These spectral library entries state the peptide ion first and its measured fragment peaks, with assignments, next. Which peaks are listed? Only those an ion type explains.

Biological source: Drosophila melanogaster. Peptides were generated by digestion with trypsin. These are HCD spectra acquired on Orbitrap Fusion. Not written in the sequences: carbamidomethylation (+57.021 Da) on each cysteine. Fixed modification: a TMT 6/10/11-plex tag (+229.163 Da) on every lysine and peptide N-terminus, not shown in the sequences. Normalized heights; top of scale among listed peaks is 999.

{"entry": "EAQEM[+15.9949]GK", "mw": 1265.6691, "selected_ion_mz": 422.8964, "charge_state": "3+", "ions": [[230.169, 281, "intact tag"], [259.073, 15, "int(EM[+15.9949]-H2O)"], [277.084, 24, "int(EM[+15.9949])"], [282.157, 30, "y_3-NH3++"], [331.217, 98, "a_1"], [359.212, 381, "b_1"], [376.275, 226, "y_1"], [401.564, 87, "precursor-CH4SO+++"], [402.254, 193, "a_2"], [412.240, 75, "b_2-H2O"], [415.287, 42, "y_2-H2O"], [430.249, 707, "b_2"], [433.296, 999, "y_2"], [516.334, 248, "y_3-CH4SO"], [530.313, 124, "a_3"], [541.281, 72, "b_3-NH3"], [558.308, 479, "b_3"], [580.332, 49, "y_3"], [645.376, 46, "y_4-CH4SO"], [659.355, 87, "a_4"], [670.325, 89, "b_4-NH3"], [687.350, 234, "b_4"]]}
ID confidence: 99%

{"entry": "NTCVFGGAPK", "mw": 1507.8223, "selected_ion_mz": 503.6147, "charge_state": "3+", "ions": [[120.081, 950, "immonium F"], [133.043, 72, "immonium C(cam)"], [177.102, 31, "int(FG-CO)"], [186.087, 20, "int(GGA)"], [205.097, 113, "int(FG)"], [230.170, 306, "intact tag"], [237.168, 389, "y_2++"], [262.118, 103, "int(FGG)"], [344.212, 126, "b_1"], [376.275, 404, "y_1"], [417.267, 40, "a_2"], [427.251, 33, "b_2-H2O"], [445.260, 171, "b_2"], [455.318, 18, "y_2-H2O"], [473.328, 999, "y_2"], [544.365, 41, "y_3"], [577.297, 226, "a_3"], [587.281, 32, "b_3-H2O"], [601.387, 84, "y_4"], [605.291, 786, "b_3"], [658.408, 259, "y_5"], [676.364, 220, "a_4"], [704.359, 500, "b_4"], [805.476, 57, "y_6"], [823.436, 21, "a_5"], [851.426, 58, "b_5"], [908.450, 63, "b_6"], [937.477, 19, "a_7"], [965.472, 110, "b_7"]]}
ID confidence: 99%

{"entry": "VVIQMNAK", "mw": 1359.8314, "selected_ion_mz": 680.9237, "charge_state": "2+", "ions": [[230.169, 999, "intact tag"], [301.242, 246, "a_1"], [329.238, 439, "b_1"], [376.275, 355, "y_1"], [400.312, 63, "a_2"], [428.307, 386, "b_2"], [447.312, 127, "y_2"], [541.392, 192, "b_3"], [561.356, 169, "y_3"], [669.448, 160, "b_4"], [692.394, 181, "y_4"], [800.490, 103, "b_5"], [803.426, 72, "y_5-NH3"], [820.455, 123, "y_5"], [914.532, 80, "b_6"], [933.538, 145, "y_6"], [985.574, 63, "b_7"], [1032.609, 178, "y_7"]]}
ID confidence: 99%

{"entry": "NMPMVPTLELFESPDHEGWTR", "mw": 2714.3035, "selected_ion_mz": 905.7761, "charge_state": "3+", "ions": [[110.071, 421, "immonium H"], [112.087, 47, "immonium R-NH3"], [120.081, 402, "immonium F"], [159.092, 128, "immonium W"], [169.134, 47, "int(VP-CO)"], [171.113, 130, "int(PT-CO)"], [175.119, 115, "y_1"], [181.097, 238, "int(PT-H2O)"], [197.128, 43, "int(VP)"], [199.108, 179, "int(PT)"], [215.139, 77, "int(TL)"], [229.100, 50, "int(MP)"], [230.170, 277, "intact tag"], [243.134, 124, "int(LE)"], [267.108, 66, "int(HE)"], [344.213, 147, "b_1"], [441.234, 152, "int(PTLE)"], [447.259, 86, "a_2"], [475.253, 494, "b_2"], [519.267, 281, "y_4"], [572.307, 92, "b_3"], [648.310, 91, "y_5"], [675.352, 90, "a_4"], [703.346, 820, "b_4"], [774.421, 380, "a_5"], [784.398, 70, "b_5-H2O"], [785.367, 427, "y_6"], [802.414, 999, "b_5"], [900.397, 59, "y_7"], [982.505, 95, "b_7-H2O"], [997.446, 187, "y_8"], [1000.517, 105, "b_7"], [1084.479, 160, "y_9"], [1213.521, 150, "y_10"], [1242.645, 79, "b_9"], [1360.587, 157, "y_11"], [1473.672, 50, "y_12"]]}
ID confidence: 99%

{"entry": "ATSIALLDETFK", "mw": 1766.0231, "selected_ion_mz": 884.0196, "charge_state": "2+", "ions": [[120.080, 122, "immonium F"], [230.170, 999, "intact tag"], [273.212, 158, "a_1"], [301.207, 266, "b_1"], [346.123, 42, "int(DET)"], [373.207, 32, "int(TSIA)"], [376.275, 395, "y_1"], [402.255, 139, "b_2"], [461.292, 92, "a_3"], [471.276, 76, "b_3-H2O"], [489.287, 392, "b_3"], [523.343, 210, "y_2"], [574.376, 162, "a_4"], [584.360, 90, "b_4-H2O"], [602.370, 372, "b_4"], [624.391, 199, "y_3"], [645.415, 85, "a_5"], [673.408, 601, "b_5"], [735.426, 43, "y_4-H2O"], [753.433, 317, "y_4"], [758.498, 33, "a_6"], [786.492, 354, "b_6"], [868.463, 174, "y_5"], [875.012, 80, "precursor-H2O++"], [899.580, 146, "b_7"], [981.544, 230, "y_6"], [1014.603, 261, "b_8"], [1094.629, 146, "y_7"], [1143.638, 115, "b_9"], [1165.664, 232, "y_8"], [1244.691, 51, "b_10"], [1278.754, 61, "y_9"], [1365.781, 78, "y_10"], [1466.826, 89, "y_11"]]}
ID confidence: 99%

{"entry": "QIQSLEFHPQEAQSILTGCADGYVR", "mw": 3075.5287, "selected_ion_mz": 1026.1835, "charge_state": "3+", "ions": [[110.071, 999, "immonium H"], [120.081, 408, "immonium F"], [136.076, 138, "immonium Y"], [175.119, 289, "y_1"], [198.124, 131, "int(PQ-CO)"], [226.118, 314, "int(PQ)"], [230.170, 202, "intact tag"], [235.119, 97, "int(HP)"], [257.160, 80, "y_2-NH3"], [258.107, 56, "int(QE)"], [329.146, 91, "int(QEA)"], [330.234, 59, "a_1"], [355.161, 284, "int(PQE)"], [358.229, 317, "b_1"], [426.198, 134, "int(PQEA)"], [443.317, 57, "a_2"], [471.313, 175, "b_2"], [494.272, 731, "y_4"], [599.372, 166, "b_3"], [606.834, 60, "b_8++"], [658.407, 57, "a_4"], [668.393, 67, "b_4-H2O"], [686.402, 295, "b_4"], [719.383, 59, "b_10++"], [719.886, 68, "b_10++ iso1"], [771.494, 93, "a_5"], [783.909, 128, "b_11++"], [799.487, 235, "b_5"], [883.453, 75, "b_13++"], [897.388, 196, "y_8"], [900.533, 111, "a_6"], [917.971, 67, "b_14-H2O++"], [928.529, 988, "b_6"], [998.433, 248, "y_9"], [1047.604, 153, "a_7"], [1075.597, 659, "b_7"], [1111.518, 271, "y_10"], [1184.659, 110, "a_8"], [1212.659, 144, "b_8"], [1213.662, 159, "b_8 iso1"], [1224.610, 118, "y_11"], [1311.634, 208, "y_12"], [1422.674, 75, "y_13-NH3"], [1439.687, 80, "y_13"], [1440.693, 120, "y_13 iso1"], [1510.728, 167, "y_14"], [1639.774, 70, "y_15"], [1640.770, 85, "y_15 iso1"], [1750.797, 71, "y_16-NH3"], [1864.878, 189, "y_17"], [1865.884, 244, "y_17 iso1"]]}
ID confidence: 99%